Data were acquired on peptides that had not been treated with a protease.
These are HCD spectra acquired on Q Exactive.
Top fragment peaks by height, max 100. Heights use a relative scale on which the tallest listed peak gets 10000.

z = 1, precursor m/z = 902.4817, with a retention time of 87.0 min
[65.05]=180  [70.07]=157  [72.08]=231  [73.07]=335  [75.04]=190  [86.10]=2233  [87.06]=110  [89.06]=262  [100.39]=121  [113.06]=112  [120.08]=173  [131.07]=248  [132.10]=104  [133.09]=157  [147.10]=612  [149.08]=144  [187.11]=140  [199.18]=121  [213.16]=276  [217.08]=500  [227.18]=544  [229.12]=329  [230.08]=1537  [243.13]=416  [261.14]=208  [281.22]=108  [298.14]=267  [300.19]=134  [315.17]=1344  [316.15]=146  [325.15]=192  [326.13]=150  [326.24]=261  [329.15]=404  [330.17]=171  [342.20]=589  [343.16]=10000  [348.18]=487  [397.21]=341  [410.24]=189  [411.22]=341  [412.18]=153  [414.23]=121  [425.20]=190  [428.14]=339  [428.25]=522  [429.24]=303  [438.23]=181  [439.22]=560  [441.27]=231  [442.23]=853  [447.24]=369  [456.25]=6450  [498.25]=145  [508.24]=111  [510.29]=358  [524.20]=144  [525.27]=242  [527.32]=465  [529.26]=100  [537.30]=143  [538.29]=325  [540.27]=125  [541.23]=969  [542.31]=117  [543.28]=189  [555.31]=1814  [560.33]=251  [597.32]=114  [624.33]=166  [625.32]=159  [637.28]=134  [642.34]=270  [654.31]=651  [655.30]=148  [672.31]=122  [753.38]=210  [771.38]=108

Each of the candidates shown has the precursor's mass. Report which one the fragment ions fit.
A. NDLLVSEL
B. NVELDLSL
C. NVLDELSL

Chosen: A (NDLLVSEL).

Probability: 99%
Fragment assignments:
132.10: y1 +L
261.14: y2 +E
348.18: y3 +S
447.24: y4 +V
560.33: y5 +L
230.08: b2 +ND
343.16: b3 +L
456.25: b4 +L
555.31: b5 +V
642.34: b6 +S
243.13: y2-H2O
330.17: y3-H2O
429.24: y4-H2O
542.31: y5-H2O
438.23: b4-H2O
439.22: b4-NH3
537.30: b5-H2O
538.29: b5-NH3
624.33: b6-H2O
625.32: b6-NH3
753.38: b7-H2O
87.06: a1
315.17: a3
428.25: a4
527.32: a5
187.11: VS internal
199.18: LL-CO internal
213.16: LV internal
217.08: SE internal
227.18: LL internal
229.12: DL internal
298.14: VSE-H2O internal
300.19: LVS internal
316.15: VSE internal
326.24: LLV internal
342.20: DLL internal
441.27: DLLV internal
72.08: imm V
86.10: imm L/I